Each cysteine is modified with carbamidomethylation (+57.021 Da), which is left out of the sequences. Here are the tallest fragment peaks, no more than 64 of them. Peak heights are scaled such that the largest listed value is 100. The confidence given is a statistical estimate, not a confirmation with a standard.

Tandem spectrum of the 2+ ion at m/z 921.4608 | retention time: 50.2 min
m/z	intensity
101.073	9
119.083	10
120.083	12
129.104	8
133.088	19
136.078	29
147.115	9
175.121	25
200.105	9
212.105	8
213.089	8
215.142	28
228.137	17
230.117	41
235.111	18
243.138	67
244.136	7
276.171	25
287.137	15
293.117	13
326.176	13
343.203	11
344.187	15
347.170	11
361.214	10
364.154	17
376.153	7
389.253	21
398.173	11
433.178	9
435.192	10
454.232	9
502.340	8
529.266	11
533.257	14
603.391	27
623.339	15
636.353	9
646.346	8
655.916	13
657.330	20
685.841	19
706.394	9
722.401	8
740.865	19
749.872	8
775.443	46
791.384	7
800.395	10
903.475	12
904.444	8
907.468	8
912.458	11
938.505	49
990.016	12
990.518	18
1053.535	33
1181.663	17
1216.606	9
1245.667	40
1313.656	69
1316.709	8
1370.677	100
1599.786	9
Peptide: IETQGPYDYGDTLLTR
Probability: 0.99
Modifications: none; Intensity explained: 66%; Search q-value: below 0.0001; Order not fixed by the main ion series: I1-E2, G10-D11
Peak annotations:
101.073	9	immonium Q
119.083	10	?
120.083	12	?
129.104	8	?
133.088	19	?
136.078	29	immonium Y
147.115	9	?
175.121	25	y1
200.105	9	?
212.105	8	int TQ-H2O
213.089	8	?
215.142	28	a2
228.137	17	?
230.117	41	int TQ
235.111	18	?
243.138	67	b2
244.136	7	?
276.171	25	y2
287.137	15	int TQG
293.117	13	?
326.176	13	b3-H2O
343.203	11	?
344.187	15	b3
347.170	11	?
361.214	10	?
364.154	17	?
376.153	7	int PYD
389.253	21	y3
398.173	11	?
433.178	9	int GPYD
435.192	10	?
454.232	9	b4-H2O
502.340	8	y4
529.266	11	b5
533.257	14	?
603.391	27	y5
623.339	15	?
636.353	9	?
646.346	8	?
655.916	13	?
657.330	20	y11²⁺
685.841	19	y12²⁺
706.394	9	?
722.401	8	?
740.865	19	y13-H2O²⁺
749.872	8	y13²⁺
775.443	46	y7
791.384	7	y14-H2O²⁺
800.395	10	y14²⁺
903.475	12	?
904.444	8	?
907.468	8	?
912.458	11	precursor-H2O²⁺
938.505	49	y8
990.016	12	?
990.518	18	?
1053.535	33	y9
1181.663	17	?
1216.606	9	y10
1245.667	40	?
1313.656	69	y11
1316.709	8	?
1370.677	100	y12
1599.786	9	y14
Likely also present: YAYEAPQLALM(+15.99)DSNLK [z=2] - 147.12 = y1; 235.11 = b2; 398.17 = b3; 907.47 = y8; 1245.67 = y11; 1316.71 = y12

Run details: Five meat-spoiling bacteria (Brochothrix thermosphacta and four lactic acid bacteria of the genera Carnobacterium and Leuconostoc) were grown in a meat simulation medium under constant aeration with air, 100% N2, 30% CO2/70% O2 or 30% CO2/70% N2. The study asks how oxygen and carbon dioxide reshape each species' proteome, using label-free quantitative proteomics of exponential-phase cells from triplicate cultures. Recorded for this sample: material: bacterial cells; medium: meat simulation medium; time: exponential growth phase. The sample was digested using trypsin. Fragmentation by HCD; spectra measured on Q Exactive HF-X.